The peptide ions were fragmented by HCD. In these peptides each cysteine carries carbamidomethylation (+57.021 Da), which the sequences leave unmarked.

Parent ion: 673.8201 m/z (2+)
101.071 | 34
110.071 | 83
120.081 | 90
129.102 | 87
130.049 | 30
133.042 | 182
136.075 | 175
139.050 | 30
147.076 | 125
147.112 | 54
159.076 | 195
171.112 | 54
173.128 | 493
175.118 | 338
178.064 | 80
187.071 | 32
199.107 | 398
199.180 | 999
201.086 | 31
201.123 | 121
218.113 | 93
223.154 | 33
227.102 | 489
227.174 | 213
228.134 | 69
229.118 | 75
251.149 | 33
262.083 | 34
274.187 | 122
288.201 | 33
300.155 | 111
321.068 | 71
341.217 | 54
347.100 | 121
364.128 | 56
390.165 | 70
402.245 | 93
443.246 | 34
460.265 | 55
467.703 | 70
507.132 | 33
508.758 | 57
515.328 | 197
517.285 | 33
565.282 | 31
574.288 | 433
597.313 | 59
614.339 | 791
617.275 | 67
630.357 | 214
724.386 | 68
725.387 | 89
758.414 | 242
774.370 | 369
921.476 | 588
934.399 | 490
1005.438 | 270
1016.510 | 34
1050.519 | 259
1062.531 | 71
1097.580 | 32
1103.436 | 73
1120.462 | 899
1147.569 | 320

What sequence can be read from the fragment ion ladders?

The precursor is at m/z 673.8201, its charge is 2+, and its neutral mass is 1345.626 Da.

The y-ion series, read from the C-terminus, with a start of 19.018 (water plus a proton):
y1 175.118: +156.100 = R
y2 274.187: +99.069 = V
y3 460.265: +186.078 = W
y4 517.285: +57.020 = G
y5 614.339: +97.054 = P
y6 774.370: +160.031 = C(+57.02)
y7 934.399: +160.029 = C(+57.02)
y8 1005.438: +71.039 = A
y9 1120.462: +115.024 = tentatively D
Going from the last y ion to the whole peptide (MH+): 226.17 = tentatively L/I + L/I

What the steps support is <gap 226.17><gap 115.024>ACCPGWVR; they leave the rest open.

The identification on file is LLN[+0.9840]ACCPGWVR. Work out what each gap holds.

Gap 226.17 -> LL (226.168)
Gap 115.024 -> N[+0.9840] (115.027)
Total: 1345.627 Da calculated, 1345.626 Da from the precursor.

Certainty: 99%
Interpreted peaks: 133.042 (imm(C(cam))) | 159.076 (internal-N[+0.9840]A-CO) | 175.118 (y1) | 187.071 (internal-N[+0.9840]A) | 199.180 (a2) | 201.123 (internal-LN[+0.9840]-CO) | 227.174 (b2) | 229.118 (internal-LN[+0.9840]) | 274.187 (y2) | 300.155 (internal-LN[+0.9840]A) | 321.068 (internal-CC) | 347.100 (internal-N[+0.9840]AC) | 460.265 (y3) | 467.703 (y7++) | 507.132 (internal-N[+0.9840]ACC) | 517.285 (y4) | 597.313 (y5-NH3) | 614.339 (y5) | 617.275 (y10++) | 774.370 (y6) | 934.399 (y7) | 1005.438 (y8) | 1103.436 (y9-NH3) | 1120.462 (y9)